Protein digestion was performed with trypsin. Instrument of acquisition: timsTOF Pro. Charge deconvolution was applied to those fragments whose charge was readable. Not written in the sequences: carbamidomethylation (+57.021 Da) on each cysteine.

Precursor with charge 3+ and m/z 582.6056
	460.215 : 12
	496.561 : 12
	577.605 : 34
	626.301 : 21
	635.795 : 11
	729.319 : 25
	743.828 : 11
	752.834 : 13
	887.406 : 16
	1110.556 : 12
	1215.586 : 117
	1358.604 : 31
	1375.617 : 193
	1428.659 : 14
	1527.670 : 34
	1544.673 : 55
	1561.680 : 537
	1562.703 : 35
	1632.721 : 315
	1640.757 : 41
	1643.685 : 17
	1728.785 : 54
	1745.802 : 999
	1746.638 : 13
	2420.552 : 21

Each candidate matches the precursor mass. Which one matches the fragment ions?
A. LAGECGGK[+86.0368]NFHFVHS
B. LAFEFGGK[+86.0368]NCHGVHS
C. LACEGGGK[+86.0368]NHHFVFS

LAGECGGK[+86.0368]NFHFVHS, candidate A. Series b and y, matched ions: 8 for A, 3 for B and 5 for C.

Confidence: 90%
Fragment ions: 626.30 y5, 752.83 y12 2+, 887.41 y7, 1215.59 y10, 1375.62 y11, 1561.68 y13, 1632.72 y14, 1640.76 b14, 1745.80 precursor